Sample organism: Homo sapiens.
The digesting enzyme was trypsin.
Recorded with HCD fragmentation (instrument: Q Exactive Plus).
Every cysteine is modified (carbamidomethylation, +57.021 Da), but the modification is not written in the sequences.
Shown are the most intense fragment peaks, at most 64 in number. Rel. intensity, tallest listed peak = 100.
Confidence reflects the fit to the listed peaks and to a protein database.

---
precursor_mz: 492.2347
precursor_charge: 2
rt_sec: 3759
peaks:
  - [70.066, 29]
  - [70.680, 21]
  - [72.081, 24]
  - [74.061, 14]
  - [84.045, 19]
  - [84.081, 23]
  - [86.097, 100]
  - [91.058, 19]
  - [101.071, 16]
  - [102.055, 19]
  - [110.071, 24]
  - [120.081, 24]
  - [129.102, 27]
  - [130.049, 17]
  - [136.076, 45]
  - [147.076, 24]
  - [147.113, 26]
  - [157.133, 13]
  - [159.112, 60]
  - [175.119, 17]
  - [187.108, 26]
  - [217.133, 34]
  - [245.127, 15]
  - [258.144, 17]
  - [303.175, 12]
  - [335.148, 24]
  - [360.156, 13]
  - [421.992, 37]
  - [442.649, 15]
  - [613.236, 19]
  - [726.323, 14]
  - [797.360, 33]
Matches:
- SVALYDCR (99%)
Modifications: only the fixed ones; Calculated mass: 982.4542 Da; Mass error: +0.6 ppm; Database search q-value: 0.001; Source protein: Periodic tryptophan protein 1 homolog (PWP1, Q13610); Location: 323-330; Species: Homo sapiens; Neutral mass: 982.455 Da
Annotated peaks: {"72.081": "imm(V)", "86.097": "imm(L/I)", "136.076": "imm(Y)", "159.112": "a2", "175.119": "y1", "187.108": "b2", "258.144": "b3", "335.148": "y2", "613.236": "y4", "726.323": "y5", "797.360": "y6"}